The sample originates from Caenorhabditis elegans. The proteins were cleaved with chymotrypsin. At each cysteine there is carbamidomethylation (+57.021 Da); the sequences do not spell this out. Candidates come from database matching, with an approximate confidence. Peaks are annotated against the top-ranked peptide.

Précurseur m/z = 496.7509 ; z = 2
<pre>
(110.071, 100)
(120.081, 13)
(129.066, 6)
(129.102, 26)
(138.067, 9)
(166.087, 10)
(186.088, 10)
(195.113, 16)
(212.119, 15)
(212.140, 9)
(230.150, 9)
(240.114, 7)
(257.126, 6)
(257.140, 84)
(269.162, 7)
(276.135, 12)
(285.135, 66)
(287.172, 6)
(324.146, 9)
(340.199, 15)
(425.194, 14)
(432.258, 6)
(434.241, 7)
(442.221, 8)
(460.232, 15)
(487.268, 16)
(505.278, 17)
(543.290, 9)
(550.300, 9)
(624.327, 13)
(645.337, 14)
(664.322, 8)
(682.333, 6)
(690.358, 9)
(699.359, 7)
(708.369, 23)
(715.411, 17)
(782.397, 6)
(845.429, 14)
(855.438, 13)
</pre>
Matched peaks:
- 166.087: y1 +F
- 550.300: y5
- 708.369: y7 +GT
- 855.438: y8 +F
- 285.135: b2 +HF
- 699.359: b7
- 276.135: y2-H2O
- 690.358: y7-H2O
- 324.146: b3-H2O
- 425.194: b4-H2O
- 624.327: b6-H2O
- 682.333: b7-NH3
- 257.140: a2
- 129.066: int(AG)
- 186.088: int(GQ)
- 212.140: int(TK-H2O)
- 230.150: int(TK)
- 257.126: int(AGQ)
- 269.162: int(GTK-H2O)
- 287.172: int(GTK)
- 434.241: int(FGTK)
- 110.071: imm(H)
- 120.081: imm(F)
Peptide: HFGTKAGQF, probability 99%
Formula: C46H65N13O12; Precursor error: -0.3 ppm; Matched intensity: 67%; Backbone bonds with an ion: 5 of 8; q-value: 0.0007; Precursor neutral mass: 991.487 Da; Order not fixed by the main ion series: G3-T4, K5-G7